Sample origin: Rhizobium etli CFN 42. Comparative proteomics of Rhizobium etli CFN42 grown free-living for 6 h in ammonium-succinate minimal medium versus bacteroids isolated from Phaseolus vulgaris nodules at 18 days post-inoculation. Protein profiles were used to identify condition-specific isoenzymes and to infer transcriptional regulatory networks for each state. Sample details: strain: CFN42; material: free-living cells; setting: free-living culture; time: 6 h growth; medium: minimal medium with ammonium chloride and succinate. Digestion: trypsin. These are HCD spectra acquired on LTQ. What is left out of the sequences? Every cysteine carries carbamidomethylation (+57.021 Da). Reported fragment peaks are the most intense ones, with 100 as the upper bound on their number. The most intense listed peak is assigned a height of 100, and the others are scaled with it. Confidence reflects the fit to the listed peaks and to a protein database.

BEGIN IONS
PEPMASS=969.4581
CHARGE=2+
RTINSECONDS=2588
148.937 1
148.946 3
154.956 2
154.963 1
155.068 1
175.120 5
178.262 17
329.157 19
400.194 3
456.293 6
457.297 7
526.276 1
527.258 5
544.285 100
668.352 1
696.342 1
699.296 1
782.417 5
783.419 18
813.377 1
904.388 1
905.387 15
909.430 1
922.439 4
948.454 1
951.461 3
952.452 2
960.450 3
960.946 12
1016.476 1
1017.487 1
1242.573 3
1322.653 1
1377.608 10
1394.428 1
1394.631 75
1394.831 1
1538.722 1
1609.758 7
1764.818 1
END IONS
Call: RGDAPQAPEGNVSDPSNAR, 90%
Modifications: none; Elemental formula: C77H124N28O31; Theoretical neutral mass: 1936.8987 Da; Error: +1.5 ppm; Cleavages seen: 6 of 18; Protein: Hypothetical conserved protein (RHE_CH02340, Q2K7R6); Residues: 35-53; Taxon: Rhizobium etli; Neutral mass: 1936.902 Da; Order not shown by the fragments: R1-D3, P5-A7, P8-E9, G10-D14, P15-A18
What each peak is: y1+ = 175.120 | b3+ = 329.157 | b4+ = 400.194 | y5-H2O+ = 526.276 | y5-NH3+ = 527.258 | y5+ = 544.285 | a7+ = 668.352 | b7+ = 696.342 | b9+ = 922.439 | precursor-H2O++ = 960.450 | precursor-NH3++ = 960.946 | y10+ = 1016.476 | y10+ 13C = 1017.487 | y12+ = 1242.573 | b14-NH3+ = 1377.608 | b14+ = 1394.631 | y15+ = 1538.722 | y16+ = 1609.758